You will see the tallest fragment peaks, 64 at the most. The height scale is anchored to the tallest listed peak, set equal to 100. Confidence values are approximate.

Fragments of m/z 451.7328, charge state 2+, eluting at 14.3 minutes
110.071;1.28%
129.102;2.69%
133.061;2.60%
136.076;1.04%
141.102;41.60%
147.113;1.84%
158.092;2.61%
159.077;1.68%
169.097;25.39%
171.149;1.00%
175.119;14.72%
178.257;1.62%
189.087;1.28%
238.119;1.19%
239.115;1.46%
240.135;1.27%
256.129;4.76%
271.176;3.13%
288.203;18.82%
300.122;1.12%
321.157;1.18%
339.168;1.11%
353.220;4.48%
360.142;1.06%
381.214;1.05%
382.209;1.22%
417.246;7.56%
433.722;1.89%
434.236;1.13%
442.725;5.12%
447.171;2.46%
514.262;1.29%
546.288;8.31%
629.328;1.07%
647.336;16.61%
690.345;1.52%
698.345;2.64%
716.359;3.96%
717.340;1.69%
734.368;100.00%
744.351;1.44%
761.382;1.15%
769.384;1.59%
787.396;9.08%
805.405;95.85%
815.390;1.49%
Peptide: PASTEELR
Est. probability: 0.99
Modifications: none | Monoisotopic mass: 901.4505 Da | Precursor mass error: +0.6 ppm | Matched intensity: 91% | Cleavages seen: 7 of 7 | Order not shown by the fragments: none
Peak labels:
175.119 y1
288.203 y2
417.246 y3
546.288 y4
647.336 y5
734.368 y6
805.405 y7
169.097 b2
256.129 b3
158.092 y1-NH3
271.176 y2-NH3
629.328 y5-H2O
716.359 y6-H2O
717.340 y6-NH3
787.396 y7-H2O
238.119 b3-H2O
339.168 b4-H2O
141.102 a2
442.725 parent-H2O^2+
159.077 internal-AS
189.087 internal-ST
360.142 internal-TEE
447.171 internal-STEE

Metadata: Sample from Moorella thermoacetica ATCC 39073. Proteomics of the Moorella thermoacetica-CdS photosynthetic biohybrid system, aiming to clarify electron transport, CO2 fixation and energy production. Recorded for this sample: strain: ATCC 39073. Proteolysis was carried out with trypsin. Spectra from Orbitrap Fusion Lumos, fragmentation method HCD.